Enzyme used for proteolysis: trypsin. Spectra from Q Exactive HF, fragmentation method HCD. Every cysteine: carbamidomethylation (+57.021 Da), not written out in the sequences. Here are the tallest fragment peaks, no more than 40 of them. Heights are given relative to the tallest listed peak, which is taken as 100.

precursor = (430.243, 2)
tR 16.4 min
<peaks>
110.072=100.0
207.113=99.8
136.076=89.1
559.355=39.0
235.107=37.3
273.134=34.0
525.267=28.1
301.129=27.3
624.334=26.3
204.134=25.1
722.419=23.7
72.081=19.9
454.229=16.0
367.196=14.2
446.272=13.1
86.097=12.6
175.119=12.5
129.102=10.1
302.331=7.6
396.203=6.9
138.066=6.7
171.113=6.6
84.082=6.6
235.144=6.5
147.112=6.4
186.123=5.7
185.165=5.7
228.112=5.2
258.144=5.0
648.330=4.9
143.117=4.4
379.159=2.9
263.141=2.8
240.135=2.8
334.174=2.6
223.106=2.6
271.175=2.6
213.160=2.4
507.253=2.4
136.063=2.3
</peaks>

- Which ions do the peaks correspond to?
  175.12 (y1 +R); 446.27 (y4 +GTI); 559.36 (y5 +I); 722.42 (y6 +Y); 301.13 (b2 +HY); 271.18 (y2-NH3); 396.20 (b3-H2O); 273.13 (a2); 143.12 (int IG-CO); 171.11 (int IG); 86.10 (Imm-L/I); 110.07 (Imm-H); 136.08 (Imm-Y)

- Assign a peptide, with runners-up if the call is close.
  HYIGTIR 99%
Likely also present: AYVASYGK/2 at m/z 429.72, with 147.11 (y1); 204.13 (y2); 235.11 (b2); 334.17 (b3); 367.20 (y3); 454.23 (y4); 525.27 (y5); 624.33 (y6)